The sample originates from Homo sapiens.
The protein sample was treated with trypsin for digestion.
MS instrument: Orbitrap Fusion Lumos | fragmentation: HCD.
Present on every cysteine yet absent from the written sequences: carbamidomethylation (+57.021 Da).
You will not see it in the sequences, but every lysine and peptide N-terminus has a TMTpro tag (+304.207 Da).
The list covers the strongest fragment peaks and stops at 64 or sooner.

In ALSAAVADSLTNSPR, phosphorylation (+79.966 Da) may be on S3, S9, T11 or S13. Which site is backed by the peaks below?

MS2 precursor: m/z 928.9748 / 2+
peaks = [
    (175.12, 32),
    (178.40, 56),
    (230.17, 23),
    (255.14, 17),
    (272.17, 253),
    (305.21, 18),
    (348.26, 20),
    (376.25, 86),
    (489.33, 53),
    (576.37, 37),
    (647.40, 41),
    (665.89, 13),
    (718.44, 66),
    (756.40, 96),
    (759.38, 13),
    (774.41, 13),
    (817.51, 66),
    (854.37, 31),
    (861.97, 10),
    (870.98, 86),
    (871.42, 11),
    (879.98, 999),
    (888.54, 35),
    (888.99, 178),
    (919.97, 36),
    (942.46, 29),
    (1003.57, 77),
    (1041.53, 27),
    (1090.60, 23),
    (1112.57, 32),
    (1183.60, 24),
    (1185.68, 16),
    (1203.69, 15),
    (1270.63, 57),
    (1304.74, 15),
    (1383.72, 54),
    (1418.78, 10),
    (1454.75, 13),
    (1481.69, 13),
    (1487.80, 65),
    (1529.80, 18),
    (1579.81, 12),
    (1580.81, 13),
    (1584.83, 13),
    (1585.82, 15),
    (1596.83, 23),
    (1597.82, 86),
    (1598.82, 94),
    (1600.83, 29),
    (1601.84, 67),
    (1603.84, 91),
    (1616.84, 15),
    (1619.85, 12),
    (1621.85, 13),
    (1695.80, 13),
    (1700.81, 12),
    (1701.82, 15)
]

What is seen for b11 at 1304.74 and b12 at 1418.78 fits S13 and does not fit T11. S13, not S9, is consistent with b9 at 1090.60, b10 at 1203.69 and b11 at 1304.74. The ion evidence from b5 at 718.44, b6 at 817.51 and b8 at 1003.57 matches a modified S13 and not a modification on S3. The modification is located at S13, i.e. ALSAAVADSLTNS[Phospho]PR.

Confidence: very high, 99%
What each peak is:
175.12: y1
272.17: y2
854.37: y7
1481.69: y14
376.25: b1
489.33: b2
576.37: b3
647.40: b4
718.44: b5
817.51: b6
888.54: b7
1003.57: b8
1090.60: b9
1203.69: b10
1304.74: b11
1418.78: b12
255.14: y2-NH3
756.40: y7-H3PO4
871.42: y8-H3PO4
942.46: y9-H3PO4
1041.53: y10-H3PO4
1112.57: y11-H3PO4
1183.60: y12-H3PO4
1270.63: y13-H3PO4
1383.72: y14-H3PO4
1185.68: b10-H2O
1487.80: b13-H3PO4
348.26: a1
879.98: p-H3PO4^2+
919.97: p-H2O^2+
305.21: intact tag